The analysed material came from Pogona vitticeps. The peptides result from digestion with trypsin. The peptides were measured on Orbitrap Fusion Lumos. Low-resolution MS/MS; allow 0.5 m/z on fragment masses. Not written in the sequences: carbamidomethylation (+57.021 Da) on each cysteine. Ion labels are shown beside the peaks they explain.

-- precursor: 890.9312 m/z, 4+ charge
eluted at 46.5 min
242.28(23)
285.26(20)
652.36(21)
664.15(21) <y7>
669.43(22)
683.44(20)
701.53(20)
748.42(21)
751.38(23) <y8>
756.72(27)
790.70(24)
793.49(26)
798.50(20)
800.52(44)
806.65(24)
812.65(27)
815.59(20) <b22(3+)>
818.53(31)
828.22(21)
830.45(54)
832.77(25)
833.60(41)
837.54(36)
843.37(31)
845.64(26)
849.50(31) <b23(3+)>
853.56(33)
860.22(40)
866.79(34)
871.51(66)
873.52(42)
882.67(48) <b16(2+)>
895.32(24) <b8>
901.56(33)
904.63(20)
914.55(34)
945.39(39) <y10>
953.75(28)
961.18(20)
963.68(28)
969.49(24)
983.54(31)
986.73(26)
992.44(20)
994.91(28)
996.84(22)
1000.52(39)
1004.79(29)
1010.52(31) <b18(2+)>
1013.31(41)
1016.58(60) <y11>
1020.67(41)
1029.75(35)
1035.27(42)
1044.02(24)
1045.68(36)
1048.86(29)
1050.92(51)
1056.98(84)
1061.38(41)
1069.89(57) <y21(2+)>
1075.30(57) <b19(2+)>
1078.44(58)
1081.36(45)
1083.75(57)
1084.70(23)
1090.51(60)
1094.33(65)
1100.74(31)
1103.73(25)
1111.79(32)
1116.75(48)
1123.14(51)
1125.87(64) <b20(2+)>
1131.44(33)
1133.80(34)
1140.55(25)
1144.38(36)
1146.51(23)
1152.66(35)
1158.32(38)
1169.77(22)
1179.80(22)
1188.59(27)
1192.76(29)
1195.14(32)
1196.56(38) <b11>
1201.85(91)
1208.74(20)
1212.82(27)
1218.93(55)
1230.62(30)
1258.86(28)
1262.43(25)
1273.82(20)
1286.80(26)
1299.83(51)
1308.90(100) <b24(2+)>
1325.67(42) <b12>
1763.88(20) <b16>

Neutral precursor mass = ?
3559.696 Da, where the mass equals 4 times (m/z − 1.00728).

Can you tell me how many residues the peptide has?
34 residues in total.

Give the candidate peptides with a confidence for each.
VLVHPPHDGEDEPELVQKETPPTAPPSSSSSAEP
Posterior probability: 99%

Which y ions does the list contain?
y7, y8, y10, y11 and y21.

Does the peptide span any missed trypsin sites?
The number of missed sites is 1: after K18.

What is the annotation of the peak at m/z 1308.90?
m/z 1308.90 is assigned as b24(2+), that is, the first 24 residues (VLVHPPHDGEDEPELVQKETPPTA), charge 2+.